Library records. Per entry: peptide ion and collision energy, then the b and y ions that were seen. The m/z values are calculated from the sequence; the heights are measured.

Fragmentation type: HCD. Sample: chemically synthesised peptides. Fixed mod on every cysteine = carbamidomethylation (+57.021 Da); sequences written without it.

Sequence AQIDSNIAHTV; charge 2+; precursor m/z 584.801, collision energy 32
```
mz:200.1030 h:100.0 id:b2
mz:969.5000 h:43.0 id:y9
mz:356.1928 h:35.0 id:y3
mz:856.4159 h:34.0 id:y8
mz:427.2299 h:16.0 id:y4
mz:741.3890 h:15.0 id:y7
mz:110.0706 h:10.0 id:imm H
mz:549.2829 h:7.0 id:y10++
mz:540.3140 h:6.0 id:y5
mz:742.3730 h:6.0 id:b7
mz:219.1339 h:5.0 id:y2
mz:313.1870 h:5.0 id:b3
mz:654.3569 h:4.0 id:y6
```

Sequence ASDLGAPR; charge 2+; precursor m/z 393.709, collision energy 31
```
mz:400.2303 h:100.0 id:y4
mz:513.3143 h:45.0 id:y5
mz:628.3413 h:36.0 id:y6
mz:274.1034 h:17.0 id:b3
mz:159.0764 h:13.0 id:b2
mz:272.1717 h:11.0 id:y2
mz:715.3734 h:9.0 id:y7
mz:343.2088 h:8.0 id:y3
mz:175.1190 h:7.0 id:y1
mz:257.1608 h:2.0 id:y5++
```

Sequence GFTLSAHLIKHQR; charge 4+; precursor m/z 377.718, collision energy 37
```
mz:681.4155 h:100.0 id:y5
mz:794.4995 h:78.8 id:y6
mz:568.3314 h:71.2 id:y4
mz:440.2365 h:58.7 id:y3
mz:175.1190 h:41.3 id:y1
mz:466.2829 h:32.5 id:y7++
mz:303.1775 h:26.2 id:y2
mz:545.3174 h:21.3 id:y9++
mz:220.6219 h:12.5 id:y3++
mz:205.0972 h:10.0 id:b2
mz:501.8014 h:7.5 id:y8++
mz:931.5585 h:7.5 id:y7
mz:341.2114 h:5.0 id:y5++
mz:397.7534 h:3.8 id:y6++
mz:311.1910 h:2.5 id:y7+++
mz:601.8594 h:2.5 id:y10++
```